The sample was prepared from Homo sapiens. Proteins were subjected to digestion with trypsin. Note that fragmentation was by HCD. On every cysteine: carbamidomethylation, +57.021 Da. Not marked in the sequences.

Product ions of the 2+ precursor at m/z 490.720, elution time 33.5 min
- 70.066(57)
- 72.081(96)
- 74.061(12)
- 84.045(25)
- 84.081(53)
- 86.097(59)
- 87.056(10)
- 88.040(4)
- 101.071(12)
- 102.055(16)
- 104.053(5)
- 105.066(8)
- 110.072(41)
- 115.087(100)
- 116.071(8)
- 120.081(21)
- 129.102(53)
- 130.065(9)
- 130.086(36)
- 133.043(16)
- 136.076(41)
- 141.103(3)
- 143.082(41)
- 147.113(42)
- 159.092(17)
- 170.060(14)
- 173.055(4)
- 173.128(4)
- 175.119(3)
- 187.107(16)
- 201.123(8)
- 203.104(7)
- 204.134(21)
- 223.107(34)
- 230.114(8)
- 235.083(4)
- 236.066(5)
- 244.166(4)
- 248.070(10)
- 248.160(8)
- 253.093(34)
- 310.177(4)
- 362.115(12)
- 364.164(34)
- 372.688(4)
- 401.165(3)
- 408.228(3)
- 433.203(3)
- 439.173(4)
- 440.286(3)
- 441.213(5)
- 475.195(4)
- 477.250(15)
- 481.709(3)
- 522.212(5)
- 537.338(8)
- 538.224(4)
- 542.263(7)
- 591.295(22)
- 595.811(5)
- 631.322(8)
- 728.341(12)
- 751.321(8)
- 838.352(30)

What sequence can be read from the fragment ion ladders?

In neutral form, the 2+ precursor at m/z 490.720 has a mass of 979.425 Da.

y fragments, read from the C-terminus, starting with one water and one proton (19.018):
y1 147.113: +128.095 = K
y2 204.134: +57.021 = G
y3 364.164: +160.030 = C(+57.02)
y4 477.250: +113.086 = L/I
y5 591.295: +114.045 = N
y6 751.321: +160.026 = C(+57.02)
y7 838.352: +87.031 = S
The last y ion falls 142.08 short of MH+, which corresponds to perhaps A + A

Beginning at a proton (1.007), read the b ions from the N-terminus:
b? 143.082: +142.075 = perhaps A + A
b? 230.114: +87.032 = S

From these steps alone: [142.075]SCNLCGK. I and L are not distinguished.

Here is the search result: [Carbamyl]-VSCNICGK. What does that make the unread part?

[Carbamyl]-V accounts for the 142.075 gap (calc. 142.074).
Total: 979.422 Da calculated, 979.425 Da from the precursor.

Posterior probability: 98%
Peaks accounted for:
147.11  y1
204.13  y2
364.16  y3
477.25  y4
591.30  y5
751.32  y6
838.35  y7
143.08  b1
230.11  b2
129.10  y1-H2O
130.09  y1-NH3
187.11  y2-NH3
115.09  a1
481.71  parent-H2O++
248.07  int. SC
362.12  int. SCN
475.20  int. SCNI
72.08  immonium V
84.08  immonium K-NH3
86.10  immonium L/I
87.06  immonium N
133.04  immonium C(cam)